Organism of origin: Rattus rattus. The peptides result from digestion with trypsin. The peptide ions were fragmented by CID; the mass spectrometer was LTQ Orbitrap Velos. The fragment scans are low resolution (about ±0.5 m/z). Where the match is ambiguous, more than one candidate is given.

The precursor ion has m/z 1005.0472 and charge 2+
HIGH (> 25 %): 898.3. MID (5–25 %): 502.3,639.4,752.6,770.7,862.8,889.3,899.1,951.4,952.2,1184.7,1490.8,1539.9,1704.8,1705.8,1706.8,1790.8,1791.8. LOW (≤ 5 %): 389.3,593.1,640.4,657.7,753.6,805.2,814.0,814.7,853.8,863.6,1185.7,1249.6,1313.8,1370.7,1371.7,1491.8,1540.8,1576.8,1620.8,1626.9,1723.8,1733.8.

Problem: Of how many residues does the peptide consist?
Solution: It has 15 residues.

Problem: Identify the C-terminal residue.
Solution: It is arginine (R).

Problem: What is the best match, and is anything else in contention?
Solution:
- (ac)-GDAPSPEEK(itraq8)LHLITR [99%]

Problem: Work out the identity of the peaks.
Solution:
ion	m/z
y_3	389.3
y_4	502.3
y_7²⁺	593.1
y_5	639.4
y_5 iso1	640.4
y_8²⁺	657.7
y_6	752.6
y_6 iso1	753.6
y_10²⁺	770.7
y_11²⁺	814.0
y_12²⁺	862.8
y_13²⁺	898.3
y_7	1184.7
y_7 iso1	1185.7
y_8	1313.8
b_10	1370.7
b_10 iso1	1371.7
b_11-NH3	1490.8
b_11-NH3 iso1	1491.8
y_10	1539.9
y_10 iso1	1540.8
b_12	1620.8
y_11	1626.9
y_12	1723.8
b_13	1733.8

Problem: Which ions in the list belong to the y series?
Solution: y3, y4, y5, y6, y7, y8, y10, y11, y12 and y13.

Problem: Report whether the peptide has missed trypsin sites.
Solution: Missed cleavage count: 1; located after K9.

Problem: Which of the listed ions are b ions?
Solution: b10, b12 and b13.

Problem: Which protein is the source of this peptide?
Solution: Tyrosine--tRNA ligase, cytoplasmic (Yars1, Q4KM49, Rattus norvegicus), residues 2 to 16.